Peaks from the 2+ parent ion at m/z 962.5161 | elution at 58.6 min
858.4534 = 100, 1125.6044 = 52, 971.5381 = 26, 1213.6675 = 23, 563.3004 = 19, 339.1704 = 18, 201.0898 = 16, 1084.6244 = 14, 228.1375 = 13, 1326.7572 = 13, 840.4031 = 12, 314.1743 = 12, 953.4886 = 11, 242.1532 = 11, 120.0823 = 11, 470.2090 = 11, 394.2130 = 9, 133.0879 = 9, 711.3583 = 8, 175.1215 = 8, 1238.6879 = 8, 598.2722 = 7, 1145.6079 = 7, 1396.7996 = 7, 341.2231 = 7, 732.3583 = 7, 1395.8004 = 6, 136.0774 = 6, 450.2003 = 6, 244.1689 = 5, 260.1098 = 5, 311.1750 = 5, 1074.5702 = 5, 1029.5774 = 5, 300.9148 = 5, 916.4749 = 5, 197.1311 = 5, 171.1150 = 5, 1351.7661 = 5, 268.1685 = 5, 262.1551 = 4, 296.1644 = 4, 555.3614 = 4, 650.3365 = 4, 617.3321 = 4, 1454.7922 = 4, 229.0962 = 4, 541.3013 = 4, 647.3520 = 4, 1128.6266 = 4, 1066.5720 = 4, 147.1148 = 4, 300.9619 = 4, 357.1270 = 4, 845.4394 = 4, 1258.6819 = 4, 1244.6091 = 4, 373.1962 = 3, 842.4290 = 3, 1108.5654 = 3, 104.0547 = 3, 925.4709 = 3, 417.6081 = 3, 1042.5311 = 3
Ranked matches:
#1 N[Ammonia-loss]GALMQIELLPNSANISR (moderate, 70%)
Neutral mass: 1923.018 Da
Peak labels:
* 104.0547 = immonium M
* 175.1215 = y(1)
* 228.1375 = internal-NI
* 242.1532 = internal-QI
* 260.1098 = internal-MQ
* 262.1551 = y(2)
* 311.1750 = a(4)
* 339.1704 = b(4)
* 373.1962 = internal-LMQ
* 470.2090 = b(5)
* 598.2722 = b(6)
* 647.3520 = y(6)
* 711.3583 = b(7)
* 840.4031 = b(8)
* 858.4534 = y(8)
* 953.4886 = b(9)
* 971.5381 = y(9)
* 1066.5720 = b(10)
* 1084.6244 = y(10)
* 1145.6079 = b(11)-H2O
* 1213.6675 = y(11)
* 1326.7572 = y(12)

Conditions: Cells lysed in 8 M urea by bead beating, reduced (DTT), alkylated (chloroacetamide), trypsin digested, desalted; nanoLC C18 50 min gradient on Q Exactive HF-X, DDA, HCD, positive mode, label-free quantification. Recorded for this sample: material: bacterial cells; medium: meat simulation medium; time: exponential growth phase. Proteolysis: trypsin. Setup: Q Exactive HF-X, HCD.